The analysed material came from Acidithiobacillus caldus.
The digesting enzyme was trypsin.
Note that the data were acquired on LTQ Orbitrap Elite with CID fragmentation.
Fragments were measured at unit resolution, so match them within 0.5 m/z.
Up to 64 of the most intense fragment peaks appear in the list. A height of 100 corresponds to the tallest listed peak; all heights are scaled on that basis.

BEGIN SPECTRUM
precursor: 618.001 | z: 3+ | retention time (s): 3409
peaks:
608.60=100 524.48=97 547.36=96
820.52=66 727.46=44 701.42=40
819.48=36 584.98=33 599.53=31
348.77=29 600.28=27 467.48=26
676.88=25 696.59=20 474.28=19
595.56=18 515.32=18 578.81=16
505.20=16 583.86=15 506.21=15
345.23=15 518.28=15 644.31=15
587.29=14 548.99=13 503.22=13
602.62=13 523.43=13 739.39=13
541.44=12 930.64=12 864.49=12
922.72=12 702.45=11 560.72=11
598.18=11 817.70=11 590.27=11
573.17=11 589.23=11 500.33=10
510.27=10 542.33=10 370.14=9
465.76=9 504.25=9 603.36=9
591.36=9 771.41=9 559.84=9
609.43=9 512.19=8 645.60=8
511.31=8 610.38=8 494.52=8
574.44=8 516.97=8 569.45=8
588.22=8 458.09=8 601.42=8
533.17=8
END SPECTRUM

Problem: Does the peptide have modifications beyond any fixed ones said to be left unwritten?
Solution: No, nothing to report.

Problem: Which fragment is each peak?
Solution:
599.53 y7
348.77 y8++
930.64 y10
465.76 y10++
515.32 y11++
583.86 y12++
676.88 y13++
727.46 y14++
820.52 y15++
547.36 y15+++
584.98 y16+++
500.33 b4
510.27 b8++
578.81 b9++

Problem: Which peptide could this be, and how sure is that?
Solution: VLWTWHVPHPGPAGAAR
How sure: confident

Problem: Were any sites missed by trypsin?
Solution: No, none.